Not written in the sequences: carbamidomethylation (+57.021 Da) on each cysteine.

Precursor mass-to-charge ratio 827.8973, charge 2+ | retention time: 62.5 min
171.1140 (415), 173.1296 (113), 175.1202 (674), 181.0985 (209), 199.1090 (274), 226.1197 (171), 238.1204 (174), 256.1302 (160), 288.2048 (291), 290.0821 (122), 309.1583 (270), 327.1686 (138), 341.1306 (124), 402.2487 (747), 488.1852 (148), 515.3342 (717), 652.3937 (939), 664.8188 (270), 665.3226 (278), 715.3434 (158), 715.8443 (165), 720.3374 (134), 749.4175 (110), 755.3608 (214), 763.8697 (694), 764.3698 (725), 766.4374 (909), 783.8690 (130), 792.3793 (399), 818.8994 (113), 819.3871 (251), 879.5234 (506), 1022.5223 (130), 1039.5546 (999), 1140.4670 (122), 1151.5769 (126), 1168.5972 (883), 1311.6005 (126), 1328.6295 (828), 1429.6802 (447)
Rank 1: AGPTCECLNHLNLR - confident
Modified residues: only the fixed ones
Molecular formula: C67H111N23O22S2
Monoisotopic mass: 1653.7715 Da
Bond coverage: 13 of 13
Stretches of unproven order: none
Peak identities:
| m/z | ion |
|---|---|
| 171.1140 | int. PT-CO |
| 175.1202 | y1 |
| 181.0985 | int. PT-H2O |
| 199.1090 | int. PT |
| 226.1197 | b3 |
| 238.1204 | int. GPT-H2O |
| 256.1302 | int. GPT |
| 288.2048 | y2 |
| 290.0821 | int. CE |
| 309.1583 | b4-H2O |
| 327.1686 | b4 |
| 402.2487 | y3 |
| 488.1852 | int. PTCE |
| 515.3342 | y4 |
| 652.3937 | y5 |
| 664.8188 | y10++ |
| 665.3226 | y10++ isotope |
| 715.3434 | y11++ |
| 715.8443 | y11++ isotope |
| 749.4175 | y6-NH3 |
| 755.3608 | y12-NH3++ |
| 763.8697 | y12++ |
| 764.3698 | y12++ isotope |
| 766.4374 | y6 |
| 783.8690 | y13-NH3++ |
| 792.3793 | y13++ |
| 818.8994 | precursor-H2O++ |
| 819.3871 | precursor-NH3++ |
| 879.5234 | y7 |
| 1022.5223 | y8-NH3 |
| 1039.5546 | y8 |
| 1140.4670 | b10 |
| 1151.5769 | y9-NH3 |
| 1168.5972 | y9 |
| 1311.6005 | y10-NH3 |
| 1328.6295 | y10 |
| 1429.6802 | y11 |

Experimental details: Sample organism: Bombyx mori. Recorded for this sample: material: whole animal; time: egg, freshly laid (white); stage: egg. The peptides come from proteins digested with trypsin. Fragment spectra were generated by HCD and measured on Orbitrap Exploris 480.